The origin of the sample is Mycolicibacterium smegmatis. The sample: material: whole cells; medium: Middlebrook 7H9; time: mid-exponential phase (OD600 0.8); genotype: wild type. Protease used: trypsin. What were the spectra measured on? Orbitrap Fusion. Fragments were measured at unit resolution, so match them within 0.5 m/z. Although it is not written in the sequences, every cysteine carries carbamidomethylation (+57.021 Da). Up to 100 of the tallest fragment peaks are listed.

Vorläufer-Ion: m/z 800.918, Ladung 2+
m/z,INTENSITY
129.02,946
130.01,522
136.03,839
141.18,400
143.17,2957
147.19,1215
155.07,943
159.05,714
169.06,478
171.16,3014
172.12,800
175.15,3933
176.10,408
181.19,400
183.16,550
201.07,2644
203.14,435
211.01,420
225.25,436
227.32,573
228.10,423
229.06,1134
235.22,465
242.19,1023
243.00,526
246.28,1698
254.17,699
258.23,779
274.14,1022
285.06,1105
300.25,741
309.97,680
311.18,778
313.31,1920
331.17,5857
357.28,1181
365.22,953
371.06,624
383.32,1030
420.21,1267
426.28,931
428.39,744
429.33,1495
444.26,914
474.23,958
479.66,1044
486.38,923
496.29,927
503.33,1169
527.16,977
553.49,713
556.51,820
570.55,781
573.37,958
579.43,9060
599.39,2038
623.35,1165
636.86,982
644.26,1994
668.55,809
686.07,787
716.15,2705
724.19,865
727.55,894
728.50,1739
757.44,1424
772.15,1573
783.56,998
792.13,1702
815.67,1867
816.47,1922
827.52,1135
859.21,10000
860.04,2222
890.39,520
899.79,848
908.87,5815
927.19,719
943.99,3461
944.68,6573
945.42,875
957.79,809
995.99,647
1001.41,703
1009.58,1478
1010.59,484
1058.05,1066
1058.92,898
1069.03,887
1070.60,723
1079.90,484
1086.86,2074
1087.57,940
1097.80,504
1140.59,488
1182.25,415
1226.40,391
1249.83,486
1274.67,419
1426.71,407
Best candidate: AVASDAEIVEIGDRR
Confidence: high, 99%
Competing matches: none in contention
PTMs: none
Bond coverage: 9 of 14
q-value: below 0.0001
Source protein: UDP-N-acetylmuramoyl-L-alanyl-D-glutamate--2,6-diaminopimelate ligase (murE, A0R021)
Position in protein: 449-463
Organism: Mycolicibacterium smegmatis
Measured neutral mass: 1599.821 Da
Identified fragments: 175.15 = y1 | 331.17 = y2 | 503.33 = y4 | 579.43 = y10 2+ | 636.86 = y11 2+ | 716.15 = y13 2+ | 171.16 = b2 | 242.19 = b3 | 444.26 = b5 | 644.26 = b7 | 757.44 = b8 | 1426.71 = b14 | 313.31 = y2-H2O | 428.39 = y3-H2O | 429.33 = y3-NH3 | 599.39 = y5-NH3 | 728.50 = y6-NH3 | 827.52 = y7-NH3 | 1140.59 = y10-NH3 | 311.18 = b4-H2O | 426.28 = b5-H2O | 143.17 = a2 | 1070.60 = a11 | 792.13 = prec-H2O 2+